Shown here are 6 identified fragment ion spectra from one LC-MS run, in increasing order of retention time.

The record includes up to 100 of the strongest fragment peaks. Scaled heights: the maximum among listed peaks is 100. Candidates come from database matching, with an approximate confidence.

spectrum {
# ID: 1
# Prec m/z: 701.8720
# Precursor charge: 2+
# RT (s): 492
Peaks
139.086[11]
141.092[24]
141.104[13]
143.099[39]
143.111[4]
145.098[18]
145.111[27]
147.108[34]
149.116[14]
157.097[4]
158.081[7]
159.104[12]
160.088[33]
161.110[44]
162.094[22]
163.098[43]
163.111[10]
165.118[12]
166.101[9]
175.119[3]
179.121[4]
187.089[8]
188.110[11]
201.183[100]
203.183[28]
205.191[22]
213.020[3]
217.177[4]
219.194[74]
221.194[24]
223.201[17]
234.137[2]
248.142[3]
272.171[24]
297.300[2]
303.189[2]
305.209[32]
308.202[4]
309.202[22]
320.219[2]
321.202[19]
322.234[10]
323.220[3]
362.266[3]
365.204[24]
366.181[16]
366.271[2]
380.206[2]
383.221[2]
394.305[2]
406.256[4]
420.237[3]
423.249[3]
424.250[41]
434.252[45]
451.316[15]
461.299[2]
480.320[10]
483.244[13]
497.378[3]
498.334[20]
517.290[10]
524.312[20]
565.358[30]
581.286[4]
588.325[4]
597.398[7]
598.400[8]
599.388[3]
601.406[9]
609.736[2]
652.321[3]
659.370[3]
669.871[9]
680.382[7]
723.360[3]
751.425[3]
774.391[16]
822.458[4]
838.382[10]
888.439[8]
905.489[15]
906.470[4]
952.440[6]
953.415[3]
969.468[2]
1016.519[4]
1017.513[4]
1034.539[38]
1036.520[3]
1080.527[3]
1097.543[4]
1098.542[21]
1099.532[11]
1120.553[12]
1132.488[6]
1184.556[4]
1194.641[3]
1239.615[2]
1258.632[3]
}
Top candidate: [iTRAQ8plex]-EM[Oxidation]AADNK[iTRAQ8plex]
Probability correct: 0.90
Other contenders: none in contention
Precursor error: -6.3 ppm; Protein match: Heat shock protein 9 (A0A3Q1F587); Protein positions: 435-441; Taxon: Acanthochromis polyacanthus; Measured neutral mass: 1401.729 Da
Marked peaks: [(305.21, "tag ion"), (406.26, "a1"), (434.25, "b1"), (451.32, "y1"), (517.29, "b2-CH4SO"), (565.36, "y2"), (581.29, "b2"), (588.33, "b3-CH4SO"), (652.32, "b3"), (669.87, "p-CH4SO++"), (680.38, "y3"), (723.36, "b4"), (751.43, "y4"), (774.39, "b5-CH4SO"), (822.46, "y5"), (838.38, "b5"), (905.49, "y6-CH4SO"), (952.44, "b6")]

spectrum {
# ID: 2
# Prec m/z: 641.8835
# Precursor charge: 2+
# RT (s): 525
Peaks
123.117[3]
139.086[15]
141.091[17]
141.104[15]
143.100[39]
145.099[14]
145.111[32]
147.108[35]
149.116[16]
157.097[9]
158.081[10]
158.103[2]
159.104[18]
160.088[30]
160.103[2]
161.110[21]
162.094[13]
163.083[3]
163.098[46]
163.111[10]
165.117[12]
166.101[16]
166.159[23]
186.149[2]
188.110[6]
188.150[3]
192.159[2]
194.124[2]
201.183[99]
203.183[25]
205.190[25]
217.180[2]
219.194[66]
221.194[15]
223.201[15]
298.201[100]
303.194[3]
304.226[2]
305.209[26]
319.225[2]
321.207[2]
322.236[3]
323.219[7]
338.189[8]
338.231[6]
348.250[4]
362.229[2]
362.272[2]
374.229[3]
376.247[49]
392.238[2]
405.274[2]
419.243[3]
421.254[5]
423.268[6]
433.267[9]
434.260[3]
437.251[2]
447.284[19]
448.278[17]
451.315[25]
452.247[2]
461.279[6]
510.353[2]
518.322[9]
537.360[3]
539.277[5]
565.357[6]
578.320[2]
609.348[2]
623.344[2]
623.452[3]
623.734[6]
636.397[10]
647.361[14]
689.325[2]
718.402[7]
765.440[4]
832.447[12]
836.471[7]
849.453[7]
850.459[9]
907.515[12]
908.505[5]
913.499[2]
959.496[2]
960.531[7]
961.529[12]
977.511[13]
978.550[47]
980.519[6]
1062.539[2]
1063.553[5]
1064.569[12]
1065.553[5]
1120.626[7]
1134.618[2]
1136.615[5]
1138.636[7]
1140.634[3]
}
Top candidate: [iTRAQ8plex]-AAAEANK[iTRAQ8plex]
Probability correct: 0.90
Other contenders: none in contention
Precursor error: +1.7 ppm; Measured neutral mass: 1281.752 Da
Marked peaks: [(305.21, "tag ion"), (348.25, "a1"), (376.25, "b1"), (447.28, "b2"), (451.32, "y1"), (518.32, "b3"), (565.36, "y2"), (636.40, "y3"), (647.36, "b4"), (718.40, "b5"), (765.44, "y4"), (832.45, "b6"), (836.47, "y5"), (907.52, "y6")]

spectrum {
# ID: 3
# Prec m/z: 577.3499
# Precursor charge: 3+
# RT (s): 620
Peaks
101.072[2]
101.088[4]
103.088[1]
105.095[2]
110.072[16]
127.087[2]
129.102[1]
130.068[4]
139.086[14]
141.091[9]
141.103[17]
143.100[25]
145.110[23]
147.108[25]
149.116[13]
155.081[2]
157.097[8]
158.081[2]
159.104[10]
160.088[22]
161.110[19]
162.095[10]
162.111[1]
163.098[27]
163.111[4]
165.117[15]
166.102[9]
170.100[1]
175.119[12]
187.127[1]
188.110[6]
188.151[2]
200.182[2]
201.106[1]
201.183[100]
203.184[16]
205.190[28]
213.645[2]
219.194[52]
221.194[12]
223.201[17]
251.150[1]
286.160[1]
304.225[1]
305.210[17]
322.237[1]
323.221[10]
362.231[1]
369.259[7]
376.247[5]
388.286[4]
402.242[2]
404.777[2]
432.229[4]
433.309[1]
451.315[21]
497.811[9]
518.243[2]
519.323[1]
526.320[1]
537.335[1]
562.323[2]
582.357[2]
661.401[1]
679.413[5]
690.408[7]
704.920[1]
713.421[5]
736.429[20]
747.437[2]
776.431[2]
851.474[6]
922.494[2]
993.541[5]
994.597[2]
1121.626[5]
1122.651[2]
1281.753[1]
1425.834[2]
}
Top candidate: [iTRAQ8plex]-K[iTRAQ8plex]AADGPMK[iTRAQ8plex]
Probability correct: 0.90
Other contenders: none in contention
Precursor error: -2.6 ppm; Measured neutral mass: 1729.028 Da
Marked peaks: [(305.21, "tag ion"), (369.26, "b1++"), (404.78, "b2++"), (433.31, "y1-H2O"), (451.32, "y1"), (497.81, "b4++"), (526.32, "b5++"), (582.36, "y2"), (661.40, "y3-H2O"), (679.41, "y3"), (736.43, "y4"), (922.49, "y6"), (993.54, "y7"), (994.60, "b4")]

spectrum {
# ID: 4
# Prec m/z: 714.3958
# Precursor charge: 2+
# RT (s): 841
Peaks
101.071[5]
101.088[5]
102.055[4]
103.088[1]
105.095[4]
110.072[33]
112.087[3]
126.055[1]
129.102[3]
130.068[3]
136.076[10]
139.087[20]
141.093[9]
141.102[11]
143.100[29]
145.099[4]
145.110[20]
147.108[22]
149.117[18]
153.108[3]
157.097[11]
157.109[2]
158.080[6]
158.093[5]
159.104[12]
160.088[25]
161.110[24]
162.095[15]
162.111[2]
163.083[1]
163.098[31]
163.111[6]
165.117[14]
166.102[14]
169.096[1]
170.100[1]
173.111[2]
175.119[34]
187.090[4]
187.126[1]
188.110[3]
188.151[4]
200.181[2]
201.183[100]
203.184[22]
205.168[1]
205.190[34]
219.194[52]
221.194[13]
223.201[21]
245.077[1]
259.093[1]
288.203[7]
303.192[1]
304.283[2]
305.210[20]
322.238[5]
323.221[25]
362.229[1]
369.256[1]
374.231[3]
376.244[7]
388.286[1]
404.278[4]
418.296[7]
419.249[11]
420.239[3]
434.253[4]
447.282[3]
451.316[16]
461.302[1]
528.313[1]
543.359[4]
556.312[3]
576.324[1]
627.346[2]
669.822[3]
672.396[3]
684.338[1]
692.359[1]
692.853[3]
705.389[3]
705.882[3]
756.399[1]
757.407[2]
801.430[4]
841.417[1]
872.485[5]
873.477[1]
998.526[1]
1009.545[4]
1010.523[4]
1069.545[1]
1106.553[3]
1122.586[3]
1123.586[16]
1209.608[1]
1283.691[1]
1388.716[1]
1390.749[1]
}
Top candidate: [iTRAQ8plex]-NHAEELAALR
Probability correct: 0.99
Other contenders: none in contention
Precursor error: -4.5 ppm; Measured neutral mass: 1426.777 Da
Marked peaks: [(102.06, "Imm-E"), (110.07, "Imm-H"), (112.09, "Imm-R-NH3"), (157.11, "y1-H2O"), (158.09, "y1-NH3"), (175.12, "y1"), (288.20, "y2"), (305.21, "tag ion"), (419.25, "b1"), (528.31, "a2"), (543.36, "y5"), (556.31, "b2"), (627.35, "b3"), (672.40, "y6"), (705.39, "p-H2O++"), (705.88, "p-NH3++"), (756.40, "b4"), (872.49, "y8"), (998.53, "b6"), (1009.55, "y9"), (1069.55, "b7"), (1122.59, "b8-H2O"), (1123.59, "b8-NH3")]

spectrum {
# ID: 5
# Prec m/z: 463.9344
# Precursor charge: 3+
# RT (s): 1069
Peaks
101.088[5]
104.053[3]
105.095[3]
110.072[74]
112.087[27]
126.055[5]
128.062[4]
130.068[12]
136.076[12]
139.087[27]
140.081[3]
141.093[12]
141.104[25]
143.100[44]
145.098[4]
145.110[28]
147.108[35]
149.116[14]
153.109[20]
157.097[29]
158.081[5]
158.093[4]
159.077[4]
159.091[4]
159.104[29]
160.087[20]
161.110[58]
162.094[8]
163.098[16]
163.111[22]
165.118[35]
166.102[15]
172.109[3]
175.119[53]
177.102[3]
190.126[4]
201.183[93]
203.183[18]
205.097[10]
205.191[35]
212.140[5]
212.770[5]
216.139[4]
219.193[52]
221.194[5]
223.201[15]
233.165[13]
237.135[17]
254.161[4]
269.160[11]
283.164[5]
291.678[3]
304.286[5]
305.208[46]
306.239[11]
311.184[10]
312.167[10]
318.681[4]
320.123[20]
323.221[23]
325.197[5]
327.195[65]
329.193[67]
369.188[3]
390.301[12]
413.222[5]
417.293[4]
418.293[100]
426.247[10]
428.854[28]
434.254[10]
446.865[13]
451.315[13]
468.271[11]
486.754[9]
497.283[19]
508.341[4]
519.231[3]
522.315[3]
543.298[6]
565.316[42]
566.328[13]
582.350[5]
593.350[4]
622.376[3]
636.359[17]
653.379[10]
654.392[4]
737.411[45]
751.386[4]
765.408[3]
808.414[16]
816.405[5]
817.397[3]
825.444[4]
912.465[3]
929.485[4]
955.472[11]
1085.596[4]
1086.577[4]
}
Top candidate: [iTRAQ8plex]-IFGDAPRPGR
Probability correct: 0.99
Other contenders: none in contention
Precursor error: -1.3 ppm; Protein match: Neuronal intermediate filament family member 1 (A0A3Q1FXX1); Protein positions: 16-25; Taxon: Acanthochromis polyacanthus; Measured neutral mass: 1388.781 Da
Marked peaks: [(112.09, "Imm-R-NH3"), (158.09, "y1-NH3"), (175.12, "y1"), (283.16, "y5-NH3++"), (291.68, "y5++"), (311.18, "y3-H2O"), (312.17, "y3-NH3"), (318.68, "y6-NH3++"), (320.12, "FGD internal"), (325.20, "APR internal"), (327.20, "y6++"), (329.19, "y3"), (390.30, "a1"), (413.22, "y8++"), (418.29, "b1"), (468.27, "y4-NH3"), (486.75, "y9++"), (565.32, "y5-NH3"), (582.35, "y5"), (622.38, "b3"), (636.36, "y6-NH3"), (653.38, "y6"), (737.41, "b4"), (751.39, "y7-NH3"), (808.41, "y8-NH3"), (825.44, "y8"), (955.47, "y9-NH3")]

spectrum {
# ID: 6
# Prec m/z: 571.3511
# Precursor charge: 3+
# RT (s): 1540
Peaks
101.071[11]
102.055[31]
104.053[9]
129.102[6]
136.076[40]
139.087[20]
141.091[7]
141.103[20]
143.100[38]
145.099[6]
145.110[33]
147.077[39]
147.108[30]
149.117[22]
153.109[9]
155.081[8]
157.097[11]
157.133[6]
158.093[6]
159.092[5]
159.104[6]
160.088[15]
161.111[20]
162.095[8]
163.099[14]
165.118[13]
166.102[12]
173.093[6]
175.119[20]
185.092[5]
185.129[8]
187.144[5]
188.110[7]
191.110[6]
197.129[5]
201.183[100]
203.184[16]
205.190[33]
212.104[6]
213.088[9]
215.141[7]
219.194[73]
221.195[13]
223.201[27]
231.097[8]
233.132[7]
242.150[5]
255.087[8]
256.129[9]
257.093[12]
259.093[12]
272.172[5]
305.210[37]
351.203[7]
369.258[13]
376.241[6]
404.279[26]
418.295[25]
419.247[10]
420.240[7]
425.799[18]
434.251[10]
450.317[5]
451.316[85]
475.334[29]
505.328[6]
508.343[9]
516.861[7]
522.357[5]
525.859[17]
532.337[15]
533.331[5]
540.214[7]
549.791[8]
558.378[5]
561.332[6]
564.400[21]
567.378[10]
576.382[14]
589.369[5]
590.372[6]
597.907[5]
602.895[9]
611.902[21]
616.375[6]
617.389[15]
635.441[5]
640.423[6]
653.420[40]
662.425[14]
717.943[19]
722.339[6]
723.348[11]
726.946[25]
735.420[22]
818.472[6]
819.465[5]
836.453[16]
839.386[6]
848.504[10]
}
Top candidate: [iTRAQ8plex]-K[iTRAQ8plex]LVTTATEIAG
Probability correct: 0.99
Other contenders: none in contention
Precursor error: -1.5 ppm; Protein match: Adenylyl cyclase-associated protein (A0A3Q1GGP0); Protein positions: 463-473; Taxon: Acanthochromis polyacanthus; Measured neutral mass: 1711.031 Da
Marked peaks: [(102.06, "Imm-E"), (147.08, "y2"), (242.15, "y3-H2O"), (305.21, "tag ion"), (369.26, "b1++"), (425.80, "b2++"), (475.33, "b3++"), (525.86, "b4++"), (567.38, "b5-H2O++"), (576.38, "b5++"), (602.90, "b6-H2O++"), (611.90, "b6++"), (653.42, "b7-H2O++"), (662.43, "b7++"), (717.94, "b8-H2O++"), (726.95, "b8++")]

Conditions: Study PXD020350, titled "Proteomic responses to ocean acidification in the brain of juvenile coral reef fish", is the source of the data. In terms of species, the sample is from Acanthochromis polyacanthus. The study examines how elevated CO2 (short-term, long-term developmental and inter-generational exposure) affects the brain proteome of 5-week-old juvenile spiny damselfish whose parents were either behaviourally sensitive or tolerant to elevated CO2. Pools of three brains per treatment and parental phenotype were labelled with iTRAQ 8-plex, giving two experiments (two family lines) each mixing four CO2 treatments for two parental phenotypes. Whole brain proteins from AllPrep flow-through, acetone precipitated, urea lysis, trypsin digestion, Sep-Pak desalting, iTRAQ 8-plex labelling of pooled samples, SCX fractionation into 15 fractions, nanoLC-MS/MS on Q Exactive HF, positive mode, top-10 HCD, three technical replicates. Sample conditions: material: whole brain; time: juvenile, 5 weeks old; extract: protein, tryptic peptides, SCX fractionated; mixed channels: control and elevated CO2 (short-term, long-term, inter-generational) for sensitive and tolerant parental phenotypes. The protease used was trypsin. The data come from Q Exactive HF.